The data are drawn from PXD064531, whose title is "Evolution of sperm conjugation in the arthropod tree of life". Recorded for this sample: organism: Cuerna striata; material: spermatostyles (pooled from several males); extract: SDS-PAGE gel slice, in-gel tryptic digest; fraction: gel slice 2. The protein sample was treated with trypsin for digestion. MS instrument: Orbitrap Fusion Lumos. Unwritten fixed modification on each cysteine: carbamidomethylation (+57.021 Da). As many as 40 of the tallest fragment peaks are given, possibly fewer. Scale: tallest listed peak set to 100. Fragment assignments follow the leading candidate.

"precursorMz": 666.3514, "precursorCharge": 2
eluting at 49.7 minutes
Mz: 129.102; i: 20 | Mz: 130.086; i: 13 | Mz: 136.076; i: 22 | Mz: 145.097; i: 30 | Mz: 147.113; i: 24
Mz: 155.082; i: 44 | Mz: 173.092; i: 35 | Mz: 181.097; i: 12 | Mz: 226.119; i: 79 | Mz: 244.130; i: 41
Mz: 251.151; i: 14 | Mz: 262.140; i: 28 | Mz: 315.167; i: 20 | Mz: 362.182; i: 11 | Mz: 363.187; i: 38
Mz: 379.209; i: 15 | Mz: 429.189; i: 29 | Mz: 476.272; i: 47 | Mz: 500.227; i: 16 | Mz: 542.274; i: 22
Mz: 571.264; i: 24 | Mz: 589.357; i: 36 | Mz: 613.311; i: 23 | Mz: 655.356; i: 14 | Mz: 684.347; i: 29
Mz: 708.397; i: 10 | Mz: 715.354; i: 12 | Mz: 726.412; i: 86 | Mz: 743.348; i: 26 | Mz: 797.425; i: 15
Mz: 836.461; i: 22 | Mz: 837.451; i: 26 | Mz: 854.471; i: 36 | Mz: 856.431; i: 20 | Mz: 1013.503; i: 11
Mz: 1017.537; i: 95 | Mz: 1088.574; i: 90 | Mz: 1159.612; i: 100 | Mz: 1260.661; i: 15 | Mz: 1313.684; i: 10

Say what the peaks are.
y1-18 (129.102) | y1-17 (130.086) | immonium Y (136.076) | a2 (145.097) | y1 (147.113) | b2-18 (155.082) | b2 (173.092) | b3-18 (226.119) | b3 (244.130) | int HI (251.151) | y2 (262.140) | b4 (315.167) | y3 (363.187) | int QHI (379.209) | int YQH (429.189) | y4 (476.272) | int AYQH (500.227) | int YQHI (542.274) | y5 (589.357) | a7 (715.354) | y6 (726.412) | b7 (743.348) | y7-18 (836.461) | y7-17 (837.451) | y7 (854.471) | b8 (856.431) | y8 (1017.537) | y9 (1088.574) | y10 (1159.612) | y11 (1260.661)

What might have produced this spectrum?
ATAAYQHILTDK
Estimated confidence: 0.99